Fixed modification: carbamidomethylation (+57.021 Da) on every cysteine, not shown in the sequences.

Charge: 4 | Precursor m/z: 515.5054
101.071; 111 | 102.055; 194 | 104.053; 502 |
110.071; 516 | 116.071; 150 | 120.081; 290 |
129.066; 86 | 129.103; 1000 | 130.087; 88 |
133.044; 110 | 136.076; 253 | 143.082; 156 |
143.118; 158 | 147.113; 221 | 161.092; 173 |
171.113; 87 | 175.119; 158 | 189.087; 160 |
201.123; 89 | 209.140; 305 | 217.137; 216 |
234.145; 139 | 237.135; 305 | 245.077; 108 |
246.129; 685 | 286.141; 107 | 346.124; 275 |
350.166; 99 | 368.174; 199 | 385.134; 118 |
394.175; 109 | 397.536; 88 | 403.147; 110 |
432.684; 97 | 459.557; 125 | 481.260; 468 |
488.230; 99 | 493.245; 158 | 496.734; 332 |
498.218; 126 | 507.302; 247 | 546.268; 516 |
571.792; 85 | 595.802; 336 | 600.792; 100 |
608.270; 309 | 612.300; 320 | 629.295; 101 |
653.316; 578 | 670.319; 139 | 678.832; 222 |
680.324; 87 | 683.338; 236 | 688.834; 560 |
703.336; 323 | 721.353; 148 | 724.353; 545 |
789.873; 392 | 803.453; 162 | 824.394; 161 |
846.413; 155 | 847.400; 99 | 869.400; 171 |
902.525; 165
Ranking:
#1 HVMIMAADVVKEEDCRR (very strong, 99%)
Modified residues: only the fixed ones
Molecular formula: C84H143N27O27S3
Calculated mass: 2057.9809 Da
Order taken from the database: H1-V2, E12-D14, C15-R16
Marked peaks: y3++ = 246.129, y10++ = 653.316, y11++ = 688.834, y12++ = 724.353, imm H = 110.071, y8++ = 546.268, imm M = 104.053, b4+ = 481.260, y13++ = 789.873, y9++ = 595.802, y7++ = 496.734, b5+ = 612.300, a2+ = 209.140, b2+ = 237.135, b6+ = 683.338, b3+ = 368.174, imm E = 102.055, b8+ = 869.400, y1+ = 175.119, internal-AA = 143.082, y14++ = 846.413, y11+++ = 459.557, imm C(cam) = 133.044, internal-ED = 245.077, internal-ADV = 286.141, b3-H2O+ = 350.166, y6++ = 432.684, y9+++ = 397.536, y11-NH3++ = 680.324

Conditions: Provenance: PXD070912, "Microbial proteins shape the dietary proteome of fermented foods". Enzymatic digestion was performed using trypsin. Measured on Orbitrap Exploris 480 (HCD).